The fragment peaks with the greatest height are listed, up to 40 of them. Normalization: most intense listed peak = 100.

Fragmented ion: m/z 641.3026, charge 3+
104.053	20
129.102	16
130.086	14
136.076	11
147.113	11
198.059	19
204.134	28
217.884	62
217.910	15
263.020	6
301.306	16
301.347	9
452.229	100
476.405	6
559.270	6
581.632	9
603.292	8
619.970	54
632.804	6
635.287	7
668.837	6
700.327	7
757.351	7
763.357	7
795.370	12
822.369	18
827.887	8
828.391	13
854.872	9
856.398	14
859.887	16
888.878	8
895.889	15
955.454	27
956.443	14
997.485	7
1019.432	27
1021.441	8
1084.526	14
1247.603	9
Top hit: DM[+15.9949]ESRAVVDSRTPEEGK, probability 90%
PTMs: oxidation on M2 | Intensity explained: 47% | Bond coverage: 5 of 16 | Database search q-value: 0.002 | Protein match: Ras GTPase-activating-like protein IQGAP2 (Iqgap2, Q3UQ44) | Observed mass: 1920.886 Da | Residues whose order the peaks leave open: D1-D9, S10-T12, P13-E14
Explained peaks: 104.053 = M immonium | 129.102 = y1-H2O | 130.086 = y1-NH3 | 147.113 = y1 | 204.134 = y2 | 452.229 = y8^2+ | 559.270 = y5 | 619.970 = prec-CH4SO^3+ | 635.287 = prec-H2O^3+ | 795.370 = b14^2+ | 859.887 = b15^2+ | 1019.432 = b9

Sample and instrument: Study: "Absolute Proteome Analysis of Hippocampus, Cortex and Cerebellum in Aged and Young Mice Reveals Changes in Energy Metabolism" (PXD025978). The sample is from Mus musculus. Digestion enzyme: trypsin. Instrument and fragmentation method: Q Exactive HF, HCD.